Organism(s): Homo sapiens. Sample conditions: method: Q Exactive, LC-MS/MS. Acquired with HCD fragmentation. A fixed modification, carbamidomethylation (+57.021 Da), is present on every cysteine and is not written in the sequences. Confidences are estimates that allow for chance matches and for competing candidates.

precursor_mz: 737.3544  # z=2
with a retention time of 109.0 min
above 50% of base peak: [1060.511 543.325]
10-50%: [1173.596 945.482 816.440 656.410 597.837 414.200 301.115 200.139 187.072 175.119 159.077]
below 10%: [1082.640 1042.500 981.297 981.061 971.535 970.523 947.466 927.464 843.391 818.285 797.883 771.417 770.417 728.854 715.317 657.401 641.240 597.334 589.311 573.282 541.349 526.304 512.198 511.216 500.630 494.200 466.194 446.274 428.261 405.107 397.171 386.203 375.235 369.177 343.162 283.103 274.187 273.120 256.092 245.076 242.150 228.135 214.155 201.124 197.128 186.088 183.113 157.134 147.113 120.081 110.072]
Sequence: DANLDECIPATVR
Reliability: almost certain, 99%
Formula: C60H100N18O23S; Calculated monoisotopic mass: 1472.6929 Da; Precursor error: +0.9 ppm; Bond coverage: 11 of 12; Source protein: 2-aminomuconic semialdehyde dehydrogenase (ALDH8A1, Q9H2A2); Residues: 265-277; Precursor neutral mass: 1472.694 Da
Marked peaks:
- 159.077: a2
- 175.119: y1
- 183.113: internal TV-H2O
- 186.088: internal AN
- 187.072: b2
- 200.139: internal NL-CO
- 201.124: internal TV
- 228.135: internal NL
- 245.076: internal DE
- 273.120: a3
- 274.187: y2
- 283.103: b3-H2O
- 301.115: b3
- 343.162: internal NLD
- 375.235: y3
- 386.203: a4
- 397.171: b4-NH3
- 405.107: internal DEC
- 414.200: b4
- 428.261: y4-H2O
- 446.274: y4
- 511.216: b5-H2O
- 512.198: b5-NH3
- 526.304: y5-NH3
- 543.325: y5
- 641.240: b6-NH3
- 656.410: y6
- 816.440: y7
- 927.464: y8-H2O
- 945.482: y8
- 1042.500: y9-H2O
- 1060.511: y9
- 1173.596: y10